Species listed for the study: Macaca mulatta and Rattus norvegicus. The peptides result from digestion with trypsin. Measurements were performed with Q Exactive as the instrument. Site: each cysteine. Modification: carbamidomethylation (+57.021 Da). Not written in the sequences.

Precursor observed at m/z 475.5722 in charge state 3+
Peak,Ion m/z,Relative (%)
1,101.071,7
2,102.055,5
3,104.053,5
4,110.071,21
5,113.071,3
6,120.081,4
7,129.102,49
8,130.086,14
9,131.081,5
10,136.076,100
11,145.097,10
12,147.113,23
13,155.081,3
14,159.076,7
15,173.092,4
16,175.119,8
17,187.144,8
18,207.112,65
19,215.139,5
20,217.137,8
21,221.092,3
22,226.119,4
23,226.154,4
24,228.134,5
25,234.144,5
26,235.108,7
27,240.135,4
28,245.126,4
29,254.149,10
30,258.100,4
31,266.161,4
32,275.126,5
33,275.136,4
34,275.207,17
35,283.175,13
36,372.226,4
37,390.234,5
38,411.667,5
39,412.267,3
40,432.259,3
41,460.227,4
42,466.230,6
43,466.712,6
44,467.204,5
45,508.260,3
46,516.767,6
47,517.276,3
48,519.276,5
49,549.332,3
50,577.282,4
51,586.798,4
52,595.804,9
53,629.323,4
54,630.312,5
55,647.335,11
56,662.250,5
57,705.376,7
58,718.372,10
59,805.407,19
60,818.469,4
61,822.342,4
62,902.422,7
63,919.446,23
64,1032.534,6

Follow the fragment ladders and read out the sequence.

Precursor at m/z 475.5722 and 3+, hence neutral mass 1423.695 Da.

y series, reading in from the C-terminus, initial value water plus a proton (19.018):
y1 147.113: +128.095 = K
y2 275.207: +128.094 = K
y3 390.234: +115.027 = D
y4 519.276: +129.042 = E
y5 647.335: +128.059 = Q
y6 718.372: +71.037 = A
y7 805.407: +87.035 = S
y8 919.446: +114.039 = N
y9 1032.534: +113.088 = L/I
What remains between the final y ion and the whole peptide (MH+)? 392.17 = a stretch of undetermined residues

That gives [gap 392.17]LNSAQEDKK; these steps do not settle the rest. L stands for leucine or isoleucine, which have the same mass.

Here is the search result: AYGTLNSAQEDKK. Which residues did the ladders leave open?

Gap 392.17 -> AYGT (392.170)
The peptide's calculated mass is 1423.694 Da.

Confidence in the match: confident
Ion assignments: imm. Q at 101.071, imm. E at 102.055, y1-H2O at 129.102, y1-NH3 at 130.086, GT-CO internal at 131.081, imm. Y at 136.076, y1 at 147.113, GT internal at 159.076, TL-CO internal at 187.144, a2 at 207.112, TL internal at 215.139, YG internal at 221.092, LN internal at 228.134, b2 at 235.108, y2 at 275.207, y3-H2O at 372.226, y3 at 390.234, y8^2 at 460.227, y9-NH3^2 at 508.260, y9^2 at 516.767, y4 at 519.276, y11-H2O^2 at 586.798, y11^2 at 595.804, y5-H2O at 629.323, y5-NH3 at 630.312, y5 at 647.335, y6 at 718.372, y7 at 805.407, y8-NH3 at 902.422, y8 at 919.446, y9 at 1032.534